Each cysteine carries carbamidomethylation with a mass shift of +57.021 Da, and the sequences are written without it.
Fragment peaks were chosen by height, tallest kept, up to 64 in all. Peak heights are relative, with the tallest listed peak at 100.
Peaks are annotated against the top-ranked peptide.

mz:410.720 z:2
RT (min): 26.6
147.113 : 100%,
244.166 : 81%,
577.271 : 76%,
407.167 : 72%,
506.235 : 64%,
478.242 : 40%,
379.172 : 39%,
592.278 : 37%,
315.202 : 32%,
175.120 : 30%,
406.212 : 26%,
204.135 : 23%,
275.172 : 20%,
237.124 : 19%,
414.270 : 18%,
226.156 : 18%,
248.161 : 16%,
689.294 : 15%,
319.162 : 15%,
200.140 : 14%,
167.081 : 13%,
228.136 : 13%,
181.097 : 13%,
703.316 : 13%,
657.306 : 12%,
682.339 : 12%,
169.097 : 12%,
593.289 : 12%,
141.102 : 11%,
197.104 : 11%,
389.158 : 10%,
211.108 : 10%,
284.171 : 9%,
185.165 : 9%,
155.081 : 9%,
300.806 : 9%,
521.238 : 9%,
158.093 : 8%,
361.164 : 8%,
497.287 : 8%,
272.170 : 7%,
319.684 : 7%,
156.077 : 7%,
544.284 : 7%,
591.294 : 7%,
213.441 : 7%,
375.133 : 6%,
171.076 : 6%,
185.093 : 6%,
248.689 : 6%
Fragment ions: {"141.102": "int(AP-CO)", "147.113": "y1", "155.081": "a2", "169.097": "int(AP)", "226.156": "y2-H2O", "244.166": "y2", "315.202": "y3", "319.684": "y6++", "379.172": "a4", "389.158": "b4-H2O", "407.167": "b4", "414.270": "y4", "478.242": "a5", "506.235": "b5", "577.271": "b6"}
Interpretation: [Gln->pyro-Glu]-QASHVAPK 99%
PTMs: cyclisation to pyroglutamate on the N-terminus
Molecular formula: C36H57N11O11
Matched intensity: 57%
Organism: Rattus norvegicus
Observed mass: 819.425 Da

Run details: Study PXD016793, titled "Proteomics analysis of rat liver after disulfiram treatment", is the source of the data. The specimen is from Rattus norvegicus. The sample: strain: Sprague-Dawley; material: liver; treatment: none (standard diet alone); dose: 0 mg/kg body weight; medium: standard diet; time: 12 weeks. Enzymatic digestion was performed using trypsin. Acquisition details: instrument Q Exactive, fragmentation HCD.